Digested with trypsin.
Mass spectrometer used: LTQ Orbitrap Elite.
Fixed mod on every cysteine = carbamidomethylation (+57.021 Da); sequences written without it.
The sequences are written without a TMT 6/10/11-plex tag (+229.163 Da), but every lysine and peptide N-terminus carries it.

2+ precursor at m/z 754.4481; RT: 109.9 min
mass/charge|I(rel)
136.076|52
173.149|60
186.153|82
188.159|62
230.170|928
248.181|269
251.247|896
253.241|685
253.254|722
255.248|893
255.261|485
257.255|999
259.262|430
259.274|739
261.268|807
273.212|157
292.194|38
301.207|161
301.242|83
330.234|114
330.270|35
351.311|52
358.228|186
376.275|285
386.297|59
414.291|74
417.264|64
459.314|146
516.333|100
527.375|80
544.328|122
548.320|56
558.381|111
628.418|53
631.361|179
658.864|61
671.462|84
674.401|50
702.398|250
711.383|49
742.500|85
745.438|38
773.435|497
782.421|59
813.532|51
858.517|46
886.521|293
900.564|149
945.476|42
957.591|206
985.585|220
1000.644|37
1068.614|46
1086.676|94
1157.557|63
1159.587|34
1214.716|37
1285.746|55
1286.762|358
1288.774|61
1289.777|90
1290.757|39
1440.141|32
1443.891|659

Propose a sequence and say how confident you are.
QSVSAALVM[Oxidation]K
Probability: 99%

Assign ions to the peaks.
tag ion = 230.170, a1 = 330.234, b1 = 358.228, y1 = 376.275, a2 = 417.264, y2-CH4SO = 459.314, a3 = 516.333, b3 = 544.328, y3-CH4SO = 558.381, b4 = 631.361, y4-CH4SO = 671.462, a5 = 674.401, b5 = 702.398, y5-CH4SO = 742.500, precursor-H2O^2 = 745.438, b6 = 773.435, b7 = 886.521, y7-CH4SO = 900.564, a8 = 957.591, b8 = 985.585, y9-CH4SO = 1086.676